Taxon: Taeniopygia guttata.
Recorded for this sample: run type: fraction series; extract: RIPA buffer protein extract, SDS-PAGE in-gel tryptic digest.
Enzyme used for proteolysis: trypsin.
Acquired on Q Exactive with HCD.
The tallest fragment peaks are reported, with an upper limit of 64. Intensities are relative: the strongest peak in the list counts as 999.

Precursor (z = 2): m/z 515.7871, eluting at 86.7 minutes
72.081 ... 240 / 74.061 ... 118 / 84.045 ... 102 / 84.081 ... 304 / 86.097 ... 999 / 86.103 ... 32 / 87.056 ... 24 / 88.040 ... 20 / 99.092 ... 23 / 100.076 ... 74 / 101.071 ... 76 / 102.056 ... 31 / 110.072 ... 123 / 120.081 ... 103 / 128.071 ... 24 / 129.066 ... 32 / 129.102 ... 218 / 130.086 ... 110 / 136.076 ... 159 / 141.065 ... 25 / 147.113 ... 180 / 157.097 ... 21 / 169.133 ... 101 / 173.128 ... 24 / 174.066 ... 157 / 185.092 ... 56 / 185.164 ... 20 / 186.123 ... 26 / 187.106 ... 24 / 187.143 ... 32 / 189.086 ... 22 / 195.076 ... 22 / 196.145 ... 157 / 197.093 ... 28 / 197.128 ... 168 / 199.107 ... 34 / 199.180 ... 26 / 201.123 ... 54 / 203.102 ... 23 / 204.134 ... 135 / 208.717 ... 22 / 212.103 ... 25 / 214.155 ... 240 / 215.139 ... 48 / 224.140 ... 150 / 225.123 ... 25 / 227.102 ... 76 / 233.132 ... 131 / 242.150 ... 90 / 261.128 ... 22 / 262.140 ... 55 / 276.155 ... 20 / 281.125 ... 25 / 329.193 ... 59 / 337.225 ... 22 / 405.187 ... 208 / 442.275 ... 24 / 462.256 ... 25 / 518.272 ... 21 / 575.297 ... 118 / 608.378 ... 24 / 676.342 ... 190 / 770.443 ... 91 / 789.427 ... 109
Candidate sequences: {"QILTPMAQ(+0.98)K": 0.65}
Measured neutral mass: 1029.560 Da
Identified fragments: 74.061: T immonium; 84.045: Q-NH3 immonium; 84.081: K-NH3 immonium; 86.097: L/I immonium; 101.071: a1; 129.102: y1-H2O; 130.086: y1-NH3; 147.113: y1; 214.155: a2; 224.140: b2-H2O; 225.123: b2-NH3; 242.150: b2; 276.155: y2; 337.225: b3-H2O